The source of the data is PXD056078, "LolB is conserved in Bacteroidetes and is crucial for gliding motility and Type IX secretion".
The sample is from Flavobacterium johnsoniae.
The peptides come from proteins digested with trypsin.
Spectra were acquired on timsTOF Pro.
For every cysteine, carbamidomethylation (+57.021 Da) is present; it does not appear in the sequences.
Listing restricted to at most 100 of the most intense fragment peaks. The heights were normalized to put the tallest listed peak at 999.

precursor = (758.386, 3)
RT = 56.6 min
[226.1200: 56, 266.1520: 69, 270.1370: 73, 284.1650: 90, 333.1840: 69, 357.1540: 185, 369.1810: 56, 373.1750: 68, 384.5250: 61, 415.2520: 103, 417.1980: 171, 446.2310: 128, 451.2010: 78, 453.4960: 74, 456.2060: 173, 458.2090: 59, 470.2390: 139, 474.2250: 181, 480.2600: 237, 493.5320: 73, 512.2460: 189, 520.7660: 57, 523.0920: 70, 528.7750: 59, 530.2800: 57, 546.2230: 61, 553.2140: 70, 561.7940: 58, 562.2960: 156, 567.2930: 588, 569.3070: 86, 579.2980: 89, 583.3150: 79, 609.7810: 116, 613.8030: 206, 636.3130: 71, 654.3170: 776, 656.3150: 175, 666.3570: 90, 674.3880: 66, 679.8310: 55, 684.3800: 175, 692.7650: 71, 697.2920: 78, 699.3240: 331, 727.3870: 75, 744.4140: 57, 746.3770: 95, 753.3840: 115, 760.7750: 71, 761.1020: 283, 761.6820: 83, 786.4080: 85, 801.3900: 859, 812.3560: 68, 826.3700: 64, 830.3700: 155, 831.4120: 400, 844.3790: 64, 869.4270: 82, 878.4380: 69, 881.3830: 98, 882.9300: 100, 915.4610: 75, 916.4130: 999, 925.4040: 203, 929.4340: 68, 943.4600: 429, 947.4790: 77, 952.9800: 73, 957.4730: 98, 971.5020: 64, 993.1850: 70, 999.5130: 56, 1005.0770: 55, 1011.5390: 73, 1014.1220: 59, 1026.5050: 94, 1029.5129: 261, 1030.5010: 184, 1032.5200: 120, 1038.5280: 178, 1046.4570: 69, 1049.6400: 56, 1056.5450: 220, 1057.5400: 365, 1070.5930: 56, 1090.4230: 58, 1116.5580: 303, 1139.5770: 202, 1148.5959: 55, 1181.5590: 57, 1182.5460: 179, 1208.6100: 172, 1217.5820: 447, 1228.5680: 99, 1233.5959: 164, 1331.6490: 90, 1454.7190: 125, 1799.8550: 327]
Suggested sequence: VSEGTPQMLITSLDFSSFTGR
ID confidence: 0.90
PTMs: none
Monoisotopic mass: 2272.1045 Da
Bond coverage: 13 of 20
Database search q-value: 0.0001
Order taken from the database: V1-G4, P6-Q7, T11-S12, T19-R21
Fragment assignments:
mz,ion
333.1840,y3
480.2600,y4
567.2930,y5
654.3170,y6
801.3900,y7
916.4130,y8
1029.5129,y9
1217.5820,y11
373.1750,b4
474.2250,b5
699.3240,b7
830.3700,b8
943.4600,b9
1056.5450,b10
636.3130,y6-H2O
456.2060,b5-H2O
812.3560,b8-H2O
1038.5280,b10-H2O
1139.5770,b11-H2O
1454.7190,b14-H2O
915.4610,a9
226.1200,internal PQ
417.1980,internal TSLD
458.2090,internal TPQM
684.3800,internal PQMLIT